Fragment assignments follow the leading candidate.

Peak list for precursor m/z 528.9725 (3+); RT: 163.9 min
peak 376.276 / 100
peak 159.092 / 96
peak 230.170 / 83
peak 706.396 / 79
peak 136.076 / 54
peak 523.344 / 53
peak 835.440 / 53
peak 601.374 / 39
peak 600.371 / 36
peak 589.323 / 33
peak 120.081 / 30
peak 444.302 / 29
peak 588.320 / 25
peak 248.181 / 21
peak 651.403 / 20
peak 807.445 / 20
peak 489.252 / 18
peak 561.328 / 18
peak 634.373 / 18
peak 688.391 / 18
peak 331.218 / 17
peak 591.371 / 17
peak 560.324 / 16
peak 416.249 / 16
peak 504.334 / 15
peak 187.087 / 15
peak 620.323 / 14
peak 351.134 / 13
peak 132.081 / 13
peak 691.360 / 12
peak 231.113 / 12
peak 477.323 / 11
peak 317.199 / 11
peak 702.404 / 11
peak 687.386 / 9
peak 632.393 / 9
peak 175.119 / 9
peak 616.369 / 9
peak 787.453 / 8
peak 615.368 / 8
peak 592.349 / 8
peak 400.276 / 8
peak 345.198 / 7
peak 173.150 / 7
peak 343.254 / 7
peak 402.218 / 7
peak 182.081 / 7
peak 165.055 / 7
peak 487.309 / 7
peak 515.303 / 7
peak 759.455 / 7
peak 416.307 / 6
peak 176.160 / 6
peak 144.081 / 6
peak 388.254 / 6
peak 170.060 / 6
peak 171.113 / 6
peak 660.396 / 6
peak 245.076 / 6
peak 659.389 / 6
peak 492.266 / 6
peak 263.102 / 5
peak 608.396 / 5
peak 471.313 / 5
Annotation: 376.276: y(1), 230.170: tag ion, 706.396: b(4), 523.344: y(2), 835.440: b(5), 120.081: imm(F), 444.302: b(2), 651.403: y(3), 807.445: a(5), 634.373: y(3)-NH3, 688.391: b(4)-H2O, 331.218: b(1), 591.371: b(3), 416.307: a(2)
What it could be:
1. [+229.1629]-TLFDEVQFK[+229.1629] [0.99]
Modifications: a TMT 6/10/11-plex tag on the N-terminus and a TMT 6/10/11-plex tag on K9; Calculated mass: 1583.8965 Da; Precursor mass error: -0.5 ppm; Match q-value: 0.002; Source protein: Nesprin-1 (SYNE1, Q8NF91); Position in protein: 7602-7610; Protein's organism: Homo sapiens

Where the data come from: The specimen is from Homo sapiens. Proteins were cut into peptides with trypsin. MS/MS on Q Exactive, fragmentation by HCD.